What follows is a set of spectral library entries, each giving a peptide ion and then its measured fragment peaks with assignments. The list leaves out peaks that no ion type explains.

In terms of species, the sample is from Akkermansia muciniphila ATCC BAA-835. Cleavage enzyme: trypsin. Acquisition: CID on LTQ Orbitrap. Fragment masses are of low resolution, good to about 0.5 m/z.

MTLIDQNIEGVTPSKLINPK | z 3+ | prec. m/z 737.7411
328.17 12% b3-H2O, 574.24 5% b5, 642.25 15% y12++, 660.43 17% y18+++, 706.88 4% b13++, 712.56 4% y6, 755.48 6% y14++, 819.82 11% y15++
876.82 55% y16++, 933.55 100% y17++, 990.09 77% y18++, 1040.60 20% y19++ or b9-H2O, 1115.40 6% b10
ID confidence: 99%